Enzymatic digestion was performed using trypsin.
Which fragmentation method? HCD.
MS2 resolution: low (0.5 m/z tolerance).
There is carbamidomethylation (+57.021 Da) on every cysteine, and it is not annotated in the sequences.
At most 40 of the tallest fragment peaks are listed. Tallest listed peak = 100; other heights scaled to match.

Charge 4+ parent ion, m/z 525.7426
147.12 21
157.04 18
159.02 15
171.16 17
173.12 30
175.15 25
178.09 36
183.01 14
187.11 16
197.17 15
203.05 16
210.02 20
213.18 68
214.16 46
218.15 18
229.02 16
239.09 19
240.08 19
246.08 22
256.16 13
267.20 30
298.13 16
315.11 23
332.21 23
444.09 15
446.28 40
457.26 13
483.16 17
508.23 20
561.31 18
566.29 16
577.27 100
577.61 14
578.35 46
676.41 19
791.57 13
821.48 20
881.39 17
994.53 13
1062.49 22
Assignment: FFEHFGDLSSADAVMNNAK
Conf.: highly likely
Modified residues: none; Elemental formula: C93H134N24O30S; Monoisotopic mass: 2098.9418 Da; Bond coverage: 7 of 18; Observed mass: 2098.941 Da; Order not shown by the fragments: F1-H4, F5-A13
Labelled peaks:
- y1, 147.12
- y2, 218.15
- y3, 332.21
- y4, 446.28
- y5, 577.27
- y6, 676.41
- b4, 561.31
- b9-H2O, 1062.49
- a2, 267.20